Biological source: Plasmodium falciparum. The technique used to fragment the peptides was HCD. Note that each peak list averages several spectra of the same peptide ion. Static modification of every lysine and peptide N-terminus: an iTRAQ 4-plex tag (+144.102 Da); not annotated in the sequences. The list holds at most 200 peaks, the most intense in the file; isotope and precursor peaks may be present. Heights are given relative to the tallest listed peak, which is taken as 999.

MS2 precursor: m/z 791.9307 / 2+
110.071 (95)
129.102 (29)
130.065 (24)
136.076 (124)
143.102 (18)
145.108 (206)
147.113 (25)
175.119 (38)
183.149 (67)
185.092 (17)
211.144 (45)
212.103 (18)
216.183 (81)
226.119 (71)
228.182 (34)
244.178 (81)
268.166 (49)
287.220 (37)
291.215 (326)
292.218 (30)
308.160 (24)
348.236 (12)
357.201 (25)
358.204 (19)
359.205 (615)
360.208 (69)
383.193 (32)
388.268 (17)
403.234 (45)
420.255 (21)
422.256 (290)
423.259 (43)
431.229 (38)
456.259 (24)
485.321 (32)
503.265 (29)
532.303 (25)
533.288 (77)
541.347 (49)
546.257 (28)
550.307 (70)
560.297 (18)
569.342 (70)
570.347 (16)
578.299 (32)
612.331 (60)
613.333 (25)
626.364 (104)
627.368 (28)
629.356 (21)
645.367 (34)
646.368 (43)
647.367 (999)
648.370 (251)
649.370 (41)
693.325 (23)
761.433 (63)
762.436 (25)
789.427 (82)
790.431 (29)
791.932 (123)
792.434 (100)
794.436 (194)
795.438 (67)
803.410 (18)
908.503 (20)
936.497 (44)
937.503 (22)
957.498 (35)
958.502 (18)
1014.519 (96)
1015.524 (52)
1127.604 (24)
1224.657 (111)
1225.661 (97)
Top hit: VDPLGYFPQMK (high)
Formula: C69[13C]6H115N15[15N]2O18S | Calculated mass: 1581.8469 Da
Matched peaks: 291.22 y1, 422.26 y2, 647.37 y4, 794.44 y5, 957.50 y6, 1014.52 y7, 1127.60 y8, 1224.66 y9, 244.18 b1, 359.21 b2, 456.26 b3, 569.34 b4, 626.36 b5, 789.43 b6, 936.50 b7, 532.30 y3-H2O, 533.29 y3-NH3, 629.36 y4-H2O, 216.18 a1, 541.35 a4, 761.43 a6, 908.50 a7, 791.93 parent(2+), 183.15 internal-PL-CO, 211.14 internal-PL, 226.12 internal-PQ, 268.17 internal-PLG, 383.19 internal-DPLG, 431.23 internal-PLGY, 578.30 internal-PLGYF, 136.08 imm Y, 145.11 cleaved tag, 292.22 y1 iso1, 360.21 b2 iso1, 423.26 y2 iso1, 570.35 b4 iso1, 627.37 b5 iso1, 648.37 y4 iso1, 649.37 y4 iso2, 762.44 a6 iso1, 790.43 b6 iso1, 792.43 parent(2+) iso1, 795.44 y5 iso1, 937.50 b7 iso1, 958.50 y6 iso1, 1015.52 y7 iso1, 1225.66 y9 iso1